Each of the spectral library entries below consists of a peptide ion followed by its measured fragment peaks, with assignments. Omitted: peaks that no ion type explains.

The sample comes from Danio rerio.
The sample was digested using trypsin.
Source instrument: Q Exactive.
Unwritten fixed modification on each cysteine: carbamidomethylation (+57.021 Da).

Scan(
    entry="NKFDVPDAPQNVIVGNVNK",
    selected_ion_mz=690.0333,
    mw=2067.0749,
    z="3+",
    masses=np.array([147.112, 172.071, 185.092, 185.165, 186.124, 213.087, 213.159, 214.118, 226.118, 243.146, 244.129, 261.155, 271.140, 284.124, 297.155, 327.201, 340.161, 342.213, 360.224, 370.208, 384.224, 390.212, 439.228, 474.267, 490.265, 505.240, 509.233, 531.288, 552.312, 587.282, 591.336, 604.308, 623.274, 630.357, 743.440, 887.425, 956.550, 1181.670]),
    heights=np.array([11, 14, 9, 14, 20, 38, 12, 16, 79, 29, 12, 48, 26, 36, 8, 9, 52, 18, 18, 11, 9, 13, 29, 11, 10, 22, 17, 80, 8, 15, 13, 82, 23, 89, 100, 48, 33, 14]),
    ion=["y1", "internal GN", "internal PD-CO", "internal VI-CO", "internal NV-CO", "internal PD", "internal VI", "internal NV", "b2-NH3", "b2", "y2-NH3", "y2", "internal VGN", "internal PDA", "internal APQ", "internal NVI", "internal PQN", "y3-H2O", "y3", "internal VGNV", "internal IVGN", "b3", "internal PQNV", "y4", "internal KFDV", "b4", "internal PDAPQ", "y5", "internal PQNVI", "b5-NH3", "y11^2", "b5", "internal PDAPQN", "y6", "y7", "b8", "y9", "y11"]
)
Assignment confidence: high, 99%

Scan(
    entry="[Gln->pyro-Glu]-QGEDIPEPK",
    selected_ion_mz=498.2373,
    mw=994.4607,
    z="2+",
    masses=np.array([70.066, 84.045, 84.081, 86.097, 88.040, 101.071, 102.055, 129.102, 130.086, 141.066, 147.113, 169.061, 226.155, 244.165, 270.109, 298.103, 355.197, 395.119, 413.129, 470.260]),
    heights=np.array([77, 33, 26, 100, 11, 13, 31, 31, 19, 6, 34, 7, 9, 68, 5, 15, 6, 6, 17, 25]),
    ion=["immonium P", "a1", "immonium K-NH3", "immonium L/I", "immonium D", "immonium Q", "immonium E", "y1-H2O", "y1-NH3", "a2", "y1", "b2", "y2-H2O", "y2", "a3", "b3", "y3-H2O", "b4-H2O", "b4", "y4"]
)
Assignment confidence: high, 99%

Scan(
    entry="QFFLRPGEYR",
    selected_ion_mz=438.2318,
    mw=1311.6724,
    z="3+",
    masses=np.array([101.071, 102.055, 112.087, 120.081, 136.075, 157.108, 158.092, 175.119, 233.164, 248.139, 258.123, 261.160, 270.192, 284.124, 311.152, 321.155, 337.692, 338.182, 380.691, 389.203, 405.192, 417.261, 432.227, 445.745, 479.249, 519.279, 524.246, 592.813, 604.274, 621.298, 760.372, 873.452]),
    heights=np.array([5, 1, 8, 100, 8, 2, 4, 11, 7, 4, 6, 2, 3, 2, 5, 3, 2, 24, 3, 11, 4, 4, 17, 20, 2, 26, 5, 4, 2, 22, 2, 2]),
    ion=["a1", "immonium E", "immonium R-NH3", "immonium F", "immonium Y", "y1-H2O", "y1-NH3", "y1", "internal FL-CO", "a2", "b2-H2O", "internal FL", "internal LR", "internal PGE", "y5^2", "y2-NH3", "b5-H2O^2", "y2", "y6-NH3^2", "y6^2", "b3-H2O", "internal FLR", "prec-H2O^3", "y7^2", "b8-H2O^2", "y8^2", "y4", "y9^2", "y5-NH3", "y5", "y6-NH3", "y7-NH3"]
)
Assignment confidence: high, 99%